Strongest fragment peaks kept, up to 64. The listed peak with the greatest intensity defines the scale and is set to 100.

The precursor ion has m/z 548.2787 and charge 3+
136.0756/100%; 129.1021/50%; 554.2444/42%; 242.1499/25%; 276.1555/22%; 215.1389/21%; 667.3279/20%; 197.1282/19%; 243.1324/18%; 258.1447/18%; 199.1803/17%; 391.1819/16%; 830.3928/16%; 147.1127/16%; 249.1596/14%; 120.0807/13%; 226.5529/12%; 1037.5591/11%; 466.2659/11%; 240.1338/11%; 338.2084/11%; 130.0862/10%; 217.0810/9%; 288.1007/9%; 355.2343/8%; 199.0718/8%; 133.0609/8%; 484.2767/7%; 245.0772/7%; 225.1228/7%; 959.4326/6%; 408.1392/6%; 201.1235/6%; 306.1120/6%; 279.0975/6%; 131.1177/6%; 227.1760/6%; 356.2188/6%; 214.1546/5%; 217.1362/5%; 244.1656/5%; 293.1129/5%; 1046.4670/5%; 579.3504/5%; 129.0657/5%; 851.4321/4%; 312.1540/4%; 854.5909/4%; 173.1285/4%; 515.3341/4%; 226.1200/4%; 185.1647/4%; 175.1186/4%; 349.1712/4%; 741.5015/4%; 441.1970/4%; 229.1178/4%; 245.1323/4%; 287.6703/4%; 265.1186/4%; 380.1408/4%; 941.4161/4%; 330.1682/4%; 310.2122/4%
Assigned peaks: 129.1021 = y1-H2O | 130.0862 = y1-NH3 | 136.0756 = Imm-Y | 147.1127 = y1 | 173.1285 = internal-LS-CO | 199.0718 = internal-SE-H2O | 199.1803 = internal-IL-CO | 201.1235 = internal-LS | 214.1546 = internal-LQ-CO | 215.1389 = a2 | 217.0810 = internal-SE | 225.1228 = b2-H2O | 227.1760 = internal-IL | 242.1499 = internal-LQ | 243.1324 = b2 | 245.0772 = internal-DE | 258.1447 = y2-H2O | 265.1186 = internal-EY-CO | 276.1555 = y2 | 279.0975 = internal-YD | 293.1129 = internal-EY | 312.1540 = internal-LSE-H2O | 330.1682 = internal-LSE | 338.2084 = b3-H2O | 355.2343 = internal-ILQ | 356.2188 = b3 | 391.1819 = y3 | 408.1392 = internal-YDE | 466.2659 = b4-H2O | 484.2767 = b4 | 554.2444 = y4 | 579.3504 = b5-H2O | 667.3279 = y5 | 830.3928 = y6 | 941.4161 = y7-H2O | 959.4326 = y7 | 1046.4670 = y8
Peptide call: EILQLSEYIYDEK (99%)
PTMs: none | Monoisotopic mass: 1641.8138 Da | Bond coverage: 11 of 12 | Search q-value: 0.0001

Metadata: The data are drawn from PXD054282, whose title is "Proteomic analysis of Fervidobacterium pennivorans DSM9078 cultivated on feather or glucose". Organism of origin: Fervidobacterium pennivorans DSM 9078. Experimental condition: strain: DSM 9078; genome: CP003260. Enzyme used for proteolysis: trypsin. Mass spectrometer used: Orbitrap Exploris 480.